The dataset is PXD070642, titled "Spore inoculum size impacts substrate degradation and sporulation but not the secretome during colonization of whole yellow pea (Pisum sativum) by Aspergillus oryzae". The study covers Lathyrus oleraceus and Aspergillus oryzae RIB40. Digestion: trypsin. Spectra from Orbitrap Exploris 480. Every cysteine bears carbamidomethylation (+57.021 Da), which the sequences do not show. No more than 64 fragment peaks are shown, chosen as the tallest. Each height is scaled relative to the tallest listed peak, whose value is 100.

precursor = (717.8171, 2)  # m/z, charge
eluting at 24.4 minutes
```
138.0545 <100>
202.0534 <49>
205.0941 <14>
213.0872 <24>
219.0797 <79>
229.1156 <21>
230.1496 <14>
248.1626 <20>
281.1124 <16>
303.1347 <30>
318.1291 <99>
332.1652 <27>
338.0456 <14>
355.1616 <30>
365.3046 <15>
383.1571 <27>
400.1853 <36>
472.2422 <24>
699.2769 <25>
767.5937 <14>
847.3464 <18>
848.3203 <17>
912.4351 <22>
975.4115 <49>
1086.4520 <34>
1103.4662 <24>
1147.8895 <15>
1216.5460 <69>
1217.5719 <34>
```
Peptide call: AM(ox)LQQDM(diox)TGYTK (confidence 40%)
Measured neutral mass: 1433.620 Da
Ion assignments: b2 at 219.0797 | y2-H2O at 230.1496 | y2 at 248.1626 | b3 at 332.1652 | y7 at 847.3464 | b7-H2O at 848.3203 | y8 at 975.4115 | y9-NH3 at 1086.4520 | y9 at 1103.4662 | y10 at 1216.5460